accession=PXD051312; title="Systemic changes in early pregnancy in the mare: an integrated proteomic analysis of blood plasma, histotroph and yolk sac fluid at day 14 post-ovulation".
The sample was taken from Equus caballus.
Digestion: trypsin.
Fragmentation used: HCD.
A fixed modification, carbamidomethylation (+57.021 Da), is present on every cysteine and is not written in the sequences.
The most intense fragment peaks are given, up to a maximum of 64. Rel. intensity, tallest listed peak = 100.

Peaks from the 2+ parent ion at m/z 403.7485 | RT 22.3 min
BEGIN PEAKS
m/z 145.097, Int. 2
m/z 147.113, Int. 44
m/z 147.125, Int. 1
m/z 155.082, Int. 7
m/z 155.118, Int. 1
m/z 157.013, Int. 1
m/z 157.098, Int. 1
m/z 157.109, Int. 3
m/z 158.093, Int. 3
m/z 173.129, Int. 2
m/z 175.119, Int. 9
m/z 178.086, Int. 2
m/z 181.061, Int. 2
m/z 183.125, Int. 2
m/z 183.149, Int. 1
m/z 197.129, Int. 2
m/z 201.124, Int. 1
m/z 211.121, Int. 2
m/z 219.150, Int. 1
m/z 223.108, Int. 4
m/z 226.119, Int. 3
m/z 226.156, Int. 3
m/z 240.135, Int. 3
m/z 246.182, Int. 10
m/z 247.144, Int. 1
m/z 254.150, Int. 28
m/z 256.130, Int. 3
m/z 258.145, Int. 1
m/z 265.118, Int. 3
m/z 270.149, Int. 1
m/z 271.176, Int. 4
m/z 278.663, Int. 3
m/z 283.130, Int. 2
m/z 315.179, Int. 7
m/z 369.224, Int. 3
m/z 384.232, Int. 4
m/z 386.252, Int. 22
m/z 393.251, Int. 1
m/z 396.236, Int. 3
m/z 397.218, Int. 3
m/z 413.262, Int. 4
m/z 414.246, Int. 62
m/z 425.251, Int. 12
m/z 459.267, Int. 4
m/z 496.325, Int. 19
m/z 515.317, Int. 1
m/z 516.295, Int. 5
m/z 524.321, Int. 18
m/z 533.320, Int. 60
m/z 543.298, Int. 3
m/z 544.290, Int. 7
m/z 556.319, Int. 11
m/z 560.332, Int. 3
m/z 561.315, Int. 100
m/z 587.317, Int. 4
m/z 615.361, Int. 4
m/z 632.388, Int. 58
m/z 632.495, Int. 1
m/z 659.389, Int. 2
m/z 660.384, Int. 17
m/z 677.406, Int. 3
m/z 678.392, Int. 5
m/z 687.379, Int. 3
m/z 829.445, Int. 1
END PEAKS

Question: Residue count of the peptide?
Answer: 7 amino acid residues.

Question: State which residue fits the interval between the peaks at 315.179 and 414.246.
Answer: Spacing 99.067 -> valine (V), residue mass 99.068.

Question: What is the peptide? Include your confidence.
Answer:
1) RASVFVK: fairly confident, 95%

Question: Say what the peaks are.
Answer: b5 561.32, b4 414.25, a5 533.32, a6 632.39, y1 147.11, a4 386.25, b6 660.38, y2 246.18, b5-NH3 544.29, b3 315.18, b4-NH3 397.22, int. ASV-H2O 240.14, b4-H2O 396.24, b2-NH3 211.12, int. VF 247.14, int. ASV 258.15, int. VF-CO 219.15, y3 393.25

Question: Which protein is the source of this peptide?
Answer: Hsc70-interacting protein-like protein (A0A3Q2HLY5), residues 154 to 160; it is shared, with other genes numbering 1.